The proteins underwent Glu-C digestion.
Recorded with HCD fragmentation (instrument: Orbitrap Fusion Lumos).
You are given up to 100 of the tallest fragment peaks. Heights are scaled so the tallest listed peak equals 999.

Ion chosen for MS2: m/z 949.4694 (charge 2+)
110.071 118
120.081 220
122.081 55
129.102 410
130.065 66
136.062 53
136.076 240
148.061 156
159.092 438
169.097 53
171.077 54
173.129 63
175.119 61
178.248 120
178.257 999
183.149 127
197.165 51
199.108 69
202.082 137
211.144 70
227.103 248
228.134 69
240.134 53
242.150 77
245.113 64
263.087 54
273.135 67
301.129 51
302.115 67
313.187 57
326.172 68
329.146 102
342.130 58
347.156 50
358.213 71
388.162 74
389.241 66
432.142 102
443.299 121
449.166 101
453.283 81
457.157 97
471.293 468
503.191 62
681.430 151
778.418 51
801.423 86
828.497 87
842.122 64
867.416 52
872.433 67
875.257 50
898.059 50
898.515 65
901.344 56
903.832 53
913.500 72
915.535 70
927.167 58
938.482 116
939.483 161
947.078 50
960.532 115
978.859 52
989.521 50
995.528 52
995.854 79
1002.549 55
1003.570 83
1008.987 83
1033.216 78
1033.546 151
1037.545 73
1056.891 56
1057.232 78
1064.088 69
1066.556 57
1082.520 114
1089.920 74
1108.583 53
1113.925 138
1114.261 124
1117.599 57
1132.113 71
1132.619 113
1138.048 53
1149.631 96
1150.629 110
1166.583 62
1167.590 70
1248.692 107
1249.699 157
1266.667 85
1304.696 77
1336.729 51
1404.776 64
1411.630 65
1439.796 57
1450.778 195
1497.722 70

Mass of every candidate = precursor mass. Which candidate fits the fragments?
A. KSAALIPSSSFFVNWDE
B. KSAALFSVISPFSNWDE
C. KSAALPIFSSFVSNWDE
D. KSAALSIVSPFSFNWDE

Choice C (KSAALPIFSSFVSNWDE).

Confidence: very strong
Peak identities:
| m/z | ion |
|---|---|
| 120.081 | F immonium |
| 148.061 | y1 |
| 159.092 | W immonium |
| 199.108 | b2-NH3 |
| 263.087 | y2 |
| 358.213 | b4 |
| 388.162 | int(SNW) |
| 443.299 | a5 |
| 449.166 | y3 |
| 453.283 | b5-H2O |
| 471.293 | b5 |
| 503.191 | int(SNWD) |
| 681.430 | b7 |
| 828.497 | b8 |
| 915.535 | b9 |
| 1149.631 | b11 |
| 1150.629 | b11 13C |
| 1248.692 | b12 |
| 1249.699 | b12 13C |